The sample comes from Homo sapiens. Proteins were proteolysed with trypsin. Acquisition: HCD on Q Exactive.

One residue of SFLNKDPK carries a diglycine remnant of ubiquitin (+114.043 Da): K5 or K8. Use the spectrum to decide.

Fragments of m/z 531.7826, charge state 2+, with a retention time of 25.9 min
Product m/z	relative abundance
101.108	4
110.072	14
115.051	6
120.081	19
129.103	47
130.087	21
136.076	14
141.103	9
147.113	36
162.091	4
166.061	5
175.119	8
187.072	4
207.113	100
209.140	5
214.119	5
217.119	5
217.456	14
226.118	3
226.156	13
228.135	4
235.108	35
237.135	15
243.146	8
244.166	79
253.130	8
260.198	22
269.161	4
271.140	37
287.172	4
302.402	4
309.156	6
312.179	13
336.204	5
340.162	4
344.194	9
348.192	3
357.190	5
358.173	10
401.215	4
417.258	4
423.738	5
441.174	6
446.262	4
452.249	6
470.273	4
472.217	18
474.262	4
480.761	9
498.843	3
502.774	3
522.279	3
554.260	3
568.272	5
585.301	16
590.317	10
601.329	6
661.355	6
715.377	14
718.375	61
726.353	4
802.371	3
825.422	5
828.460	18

The modification sits at K5, so the peptide is SFLNK[GG]DPK. Localization to K5 is in line with y1 at 147.113 and y2 at 244.166; localization to K8 is not.

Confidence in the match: 0.99
What each peak is: 101.108: imm K; 120.081: imm F; 129.103: y1-H2O; 130.087: y1-NH3; 147.113: y1; 207.113: a2; 226.156: y2-H2O; 228.135: internal LN; 235.108: b2; 244.166: y2; 348.192: b3; 357.190: internal NK[GG]; 358.173: internal K[GG]D; 470.273: internal LNK[GG]; 472.217: internal NK[GG]D; 585.301: internal LNK[GG]D; 601.329: y4; 715.377: y5; 802.371: b6-NH3; 828.460: y6